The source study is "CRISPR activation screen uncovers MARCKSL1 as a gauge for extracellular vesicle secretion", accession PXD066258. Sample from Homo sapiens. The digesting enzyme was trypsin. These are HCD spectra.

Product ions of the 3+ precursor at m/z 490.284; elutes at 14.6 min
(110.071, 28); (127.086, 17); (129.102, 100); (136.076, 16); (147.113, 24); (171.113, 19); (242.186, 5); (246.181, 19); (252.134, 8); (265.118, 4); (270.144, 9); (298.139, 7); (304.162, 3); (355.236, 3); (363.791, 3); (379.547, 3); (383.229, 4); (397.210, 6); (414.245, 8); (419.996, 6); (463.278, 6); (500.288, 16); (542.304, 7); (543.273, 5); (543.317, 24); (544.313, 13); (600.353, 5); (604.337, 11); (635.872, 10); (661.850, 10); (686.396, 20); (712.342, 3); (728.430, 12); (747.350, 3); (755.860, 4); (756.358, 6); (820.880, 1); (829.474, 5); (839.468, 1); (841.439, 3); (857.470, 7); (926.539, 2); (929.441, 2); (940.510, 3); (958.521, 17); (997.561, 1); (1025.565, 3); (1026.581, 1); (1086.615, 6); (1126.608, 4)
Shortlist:
1) PTAIKTEGKPAEVK, firm, 99%
Chemical formula: C65H113N17O21 | Calculated mass: 1467.8297 Da | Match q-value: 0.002 | Source protein: Microtubule-associated protein 4 (MAP4, P27816) | Protein positions: 834-847 | Taxon: Homo sapiens | Precursor neutral mass: 1467.830 Da
Ion assignments: {"147.113": "y(1)", "246.181": "y(2)", "543.317": "y(5)", "728.430": "y(7)", "857.470": "y(8)", "958.521": "y(9)", "1086.615": "y(10)", "600.353": "y(11)^2", "635.872": "y(12)^2", "686.396": "y(13)^2", "270.144": "b(3)", "383.229": "b(4)", "926.539": "b(9)", "129.102": "y(1)-H2O", "839.468": "y(8)-H2O", "940.510": "y(9)-H2O", "252.134": "b(3)-H2O", "171.113": "a(2)", "355.236": "a(4)", "298.139": "int(PAE)", "397.210": "int(PAEV)"}